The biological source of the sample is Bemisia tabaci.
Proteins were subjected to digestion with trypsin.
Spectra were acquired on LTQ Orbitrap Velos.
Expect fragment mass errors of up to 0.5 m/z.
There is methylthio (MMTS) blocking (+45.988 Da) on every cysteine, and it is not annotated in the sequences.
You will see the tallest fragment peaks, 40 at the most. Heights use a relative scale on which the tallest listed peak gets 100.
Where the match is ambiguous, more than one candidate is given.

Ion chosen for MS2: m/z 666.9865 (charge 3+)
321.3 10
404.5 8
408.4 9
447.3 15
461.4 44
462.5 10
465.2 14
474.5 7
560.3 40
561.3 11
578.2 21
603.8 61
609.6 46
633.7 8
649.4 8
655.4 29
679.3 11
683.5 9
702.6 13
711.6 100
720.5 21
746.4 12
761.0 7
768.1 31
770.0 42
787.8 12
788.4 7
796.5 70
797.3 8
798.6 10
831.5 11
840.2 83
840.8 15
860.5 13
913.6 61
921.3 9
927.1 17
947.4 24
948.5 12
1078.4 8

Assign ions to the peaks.
461.4 -> y5, 560.3 -> y6, 746.4 -> y7, 860.5 -> y8, 947.4 -> y9, 474.5 -> y9++, 1078.4 -> y10, 603.8 -> y11++, 711.6 -> y13++, 768.1 -> y14++, 796.5 -> y15++, 840.2 -> y16++, 913.6 -> y17++, 465.2 -> b4, 578.2 -> b5, 679.3 -> b6, 921.3 -> b8, 720.5 -> b12++, 770.0 -> b13++, 798.6 -> b14++, 927.1 -> b17++, 761.0 -> b13-H2O++, 462.5 -> y5 13C, 561.3 -> y6 13C, 948.5 -> y9 13C

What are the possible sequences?
[+42.0106]-MFSGITNQMSNWVGSVAK
Reliability: high, 99%